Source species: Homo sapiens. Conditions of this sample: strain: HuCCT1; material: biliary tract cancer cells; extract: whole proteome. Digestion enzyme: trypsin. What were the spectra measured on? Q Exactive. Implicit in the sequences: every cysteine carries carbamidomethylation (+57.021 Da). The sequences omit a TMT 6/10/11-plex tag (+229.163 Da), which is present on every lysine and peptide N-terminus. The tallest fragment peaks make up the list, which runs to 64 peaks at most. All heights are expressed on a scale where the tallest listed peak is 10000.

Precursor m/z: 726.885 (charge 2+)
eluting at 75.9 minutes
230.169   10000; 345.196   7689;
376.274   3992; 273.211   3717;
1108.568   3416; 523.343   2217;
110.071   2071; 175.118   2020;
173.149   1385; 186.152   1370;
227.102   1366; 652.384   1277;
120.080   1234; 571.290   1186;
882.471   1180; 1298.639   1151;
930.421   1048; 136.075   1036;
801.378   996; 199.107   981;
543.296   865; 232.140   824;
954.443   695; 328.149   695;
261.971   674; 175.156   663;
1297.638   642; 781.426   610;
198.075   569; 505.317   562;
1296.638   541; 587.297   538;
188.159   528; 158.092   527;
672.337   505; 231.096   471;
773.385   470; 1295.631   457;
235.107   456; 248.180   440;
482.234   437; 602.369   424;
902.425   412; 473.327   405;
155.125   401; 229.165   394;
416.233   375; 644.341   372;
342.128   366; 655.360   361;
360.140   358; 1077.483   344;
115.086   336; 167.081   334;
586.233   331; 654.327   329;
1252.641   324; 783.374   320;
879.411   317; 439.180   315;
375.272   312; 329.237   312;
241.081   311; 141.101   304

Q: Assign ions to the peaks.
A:
230.169 cleaved tag
345.196 b1
376.274 y1
1108.568 y7
523.343 y2
652.384 y3
120.080 imm(F)
571.290 b3
882.471 y5
930.421 b6
801.378 b5
543.296 a3
328.149 internal PQ[+0.9840]T
781.426 y4
672.337 b4
773.385 a5
902.425 a6
644.341 a4
342.128 internal Q[+0.9840]TE-H2O
360.140 internal Q[+0.9840]TE
1077.483 b7
586.233 internal PQ[+0.9840]TEE
654.327 b4-H2O
783.374 b5-H2O

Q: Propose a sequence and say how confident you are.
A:
#1 DPQ[+0.9840]TEEFK	98%

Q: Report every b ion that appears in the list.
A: b1, b3, b4, b5, b6 and b7.

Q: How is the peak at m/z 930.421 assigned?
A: What appears at m/z 930.421 is b6, namely the first 6 residues (DPQTEE), charge 1+.

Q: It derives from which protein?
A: 17S U2 SnRNP complex component HTATSF1 (HTATSF1, O43719), residues 162 to 169.